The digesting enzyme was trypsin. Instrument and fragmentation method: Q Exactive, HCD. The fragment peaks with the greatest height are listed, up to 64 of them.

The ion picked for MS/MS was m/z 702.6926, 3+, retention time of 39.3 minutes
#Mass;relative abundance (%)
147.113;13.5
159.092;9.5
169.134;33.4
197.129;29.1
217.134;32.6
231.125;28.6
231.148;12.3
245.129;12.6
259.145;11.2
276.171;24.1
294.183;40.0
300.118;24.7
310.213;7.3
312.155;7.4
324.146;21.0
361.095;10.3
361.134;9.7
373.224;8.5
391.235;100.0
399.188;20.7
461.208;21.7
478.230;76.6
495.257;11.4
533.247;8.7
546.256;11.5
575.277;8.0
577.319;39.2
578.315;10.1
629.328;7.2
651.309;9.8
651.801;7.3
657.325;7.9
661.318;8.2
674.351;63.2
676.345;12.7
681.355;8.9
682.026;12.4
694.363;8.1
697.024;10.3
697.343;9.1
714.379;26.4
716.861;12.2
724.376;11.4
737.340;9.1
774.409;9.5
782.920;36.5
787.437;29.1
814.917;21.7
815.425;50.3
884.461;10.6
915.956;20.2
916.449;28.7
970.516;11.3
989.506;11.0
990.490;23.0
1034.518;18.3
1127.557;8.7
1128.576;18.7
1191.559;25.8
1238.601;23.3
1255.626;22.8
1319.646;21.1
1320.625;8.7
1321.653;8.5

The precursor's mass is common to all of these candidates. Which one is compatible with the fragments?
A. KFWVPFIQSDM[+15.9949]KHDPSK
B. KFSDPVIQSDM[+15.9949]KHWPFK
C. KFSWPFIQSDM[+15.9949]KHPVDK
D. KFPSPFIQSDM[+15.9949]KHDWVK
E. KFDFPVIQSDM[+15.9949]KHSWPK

Candidate B. How many b and y ions match? 4 for A, 17 for B, 4 for C, 4 for D and 4 for E.

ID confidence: confident
Peaks accounted for:
391.24: y3
478.23: b4
674.35: b6
294.18: y2
577.32: y4
782.92: y13-64(2+)
169.13: internal PV-28
217.13: internal PF-28
197.13: internal PV
787.44: b7
714.38: y5
1191.56: y9
300.12: internal SDP
276.17: b2
1255.63: y10-64
461.21: b4-17
814.92: y13(2+)
1319.65: y10
324.15: internal HW
399.19: internal SDPV
915.96: y15(2+)
147.11: y1
245.13: internal PF
716.86: y11(2+)
495.26: y7(2+)
259.15: b2-17
989.51: y7
697.02: parent-17(3+)
651.31: y10-18(2+)
159.09: imm(W)
697.34: y5-17
681.36: parent-64(3+)
373.22: y3-18
575.28: b5
657.33: b6-17
312.16: internal DPV
310.21: internal PVI
651.80: y10-17(2+)